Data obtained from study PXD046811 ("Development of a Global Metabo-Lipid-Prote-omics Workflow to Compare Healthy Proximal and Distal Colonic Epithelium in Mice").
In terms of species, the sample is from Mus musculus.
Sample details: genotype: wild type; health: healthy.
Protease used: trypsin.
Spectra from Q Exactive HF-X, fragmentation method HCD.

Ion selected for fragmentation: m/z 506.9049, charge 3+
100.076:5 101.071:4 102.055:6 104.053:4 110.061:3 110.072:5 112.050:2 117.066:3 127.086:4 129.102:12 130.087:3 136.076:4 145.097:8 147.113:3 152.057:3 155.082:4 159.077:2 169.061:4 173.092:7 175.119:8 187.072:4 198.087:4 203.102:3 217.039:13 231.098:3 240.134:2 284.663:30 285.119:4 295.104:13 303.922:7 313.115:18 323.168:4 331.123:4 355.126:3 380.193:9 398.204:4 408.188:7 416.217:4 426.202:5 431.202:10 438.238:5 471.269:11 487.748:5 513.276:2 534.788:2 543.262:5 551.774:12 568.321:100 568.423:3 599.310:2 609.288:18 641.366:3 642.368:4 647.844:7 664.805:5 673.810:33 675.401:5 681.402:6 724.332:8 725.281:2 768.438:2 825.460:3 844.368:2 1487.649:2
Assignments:
  101.07 imm(Q)
  102.06 imm(E)
  145.10 a2
  155.08 b2-H2O
  173.09 b2
  175.12 y1
  323.17 y5++
  431.20 y7++
  487.75 y8++
  543.26 y9-NH3++
  551.77 y9++
  609.29 y10++
  664.81 y11-H2O++
  673.81 y11++
  724.33 y12++
  844.37 y7-NH3
Call: ATEDQLSERPC(cam)GR (very strong)
Chemical formula: C59H99N21O24S
Intensity explained: 28%
Bond coverage: 8 of 12
Protein match: Rho guanine nucleotide exchange factor 6 (Arhgef6, Q8K4I3)
Residues: 109-121
Protein's organism: Mus musculus
Precursor neutral mass: 1517.693 Da
Residues the ladder does not order: S7-E8, R9-G12
Probable second peptide in the scan: EGGSLPPQAR [z=2] - b2 187.07, b4 331.12, y4 471.27, y5 568.32, y6 681.40, y7 768.44, y8 825.46